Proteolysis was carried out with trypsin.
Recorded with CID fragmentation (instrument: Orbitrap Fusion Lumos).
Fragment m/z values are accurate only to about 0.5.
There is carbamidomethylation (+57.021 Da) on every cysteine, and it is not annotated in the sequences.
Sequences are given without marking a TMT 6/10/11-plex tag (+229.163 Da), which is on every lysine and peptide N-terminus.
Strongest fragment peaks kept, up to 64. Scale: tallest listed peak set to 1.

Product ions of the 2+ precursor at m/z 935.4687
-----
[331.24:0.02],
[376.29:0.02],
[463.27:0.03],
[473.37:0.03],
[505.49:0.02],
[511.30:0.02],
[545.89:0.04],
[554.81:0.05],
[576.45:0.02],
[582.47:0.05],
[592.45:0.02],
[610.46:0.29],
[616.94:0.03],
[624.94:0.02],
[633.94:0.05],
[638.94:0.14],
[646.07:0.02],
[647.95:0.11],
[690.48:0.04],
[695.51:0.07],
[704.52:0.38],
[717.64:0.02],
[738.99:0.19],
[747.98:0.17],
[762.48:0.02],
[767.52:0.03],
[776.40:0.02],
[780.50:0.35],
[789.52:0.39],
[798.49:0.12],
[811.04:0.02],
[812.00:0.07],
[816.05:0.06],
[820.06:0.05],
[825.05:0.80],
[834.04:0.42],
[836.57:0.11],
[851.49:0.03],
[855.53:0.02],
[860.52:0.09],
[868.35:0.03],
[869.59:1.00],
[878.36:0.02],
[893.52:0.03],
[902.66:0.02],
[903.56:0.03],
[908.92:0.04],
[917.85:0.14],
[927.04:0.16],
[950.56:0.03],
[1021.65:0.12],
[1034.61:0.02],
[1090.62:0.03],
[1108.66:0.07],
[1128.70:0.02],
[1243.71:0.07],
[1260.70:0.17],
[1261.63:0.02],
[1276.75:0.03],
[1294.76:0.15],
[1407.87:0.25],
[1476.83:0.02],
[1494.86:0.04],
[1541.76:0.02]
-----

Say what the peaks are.
376.29 = y4, 463.27 = y5 +S, 576.45 = y6 +L, 762.48 = y7 +W, 1034.61 = y11, 1260.70 = y13 +PE, 1541.76 = y16 +GSH, 473.37 = b3 +VGS, 610.46 = b4 +H, 836.57 = b6 +PE, 893.52 = b7 +G, 950.56 = b8 +G, 1021.65 = b9 +A, 1108.66 = b10 +S, 1294.76 = b11 +W, 647.95 = b11^2, 1407.87 = b12 +L, 704.52 = b12^2, 1494.86 = b13 +S, 747.98 = b13^2, 798.49 = b14^2 +T, 834.04 = b15^2 +A, 869.59 = b16^2 +A, 902.66 = y9-H2O, 903.56 = y9-NH3, 1243.71 = y13-NH3, 592.45 = b4-H2O, 1090.62 = b10-H2O, 1276.75 = b11-H2O, 638.94 = b11-H2O^2, 1476.83 = b13-H2O, 738.99 = b13-H2O^2, 789.52 = b14-H2O^2, 825.05 = b15-H2O^2, 860.52 = b16-H2O^2, 582.47 = a4, 1261.63 = y13 isotope

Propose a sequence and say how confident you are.
1) VGSHPEGGASWLSTAAN, probability 99%

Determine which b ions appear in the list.
b3, b4, b6, b7, b8, b9, b10, b11, b12, b13, b14, b15 and b16.

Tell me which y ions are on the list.
y4, y5, y6, y7, y11, y13 and y16.

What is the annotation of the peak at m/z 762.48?
The m/z 762.48 peak is y7, meaning the last 7 residues (WLSTAAN), charge 1+.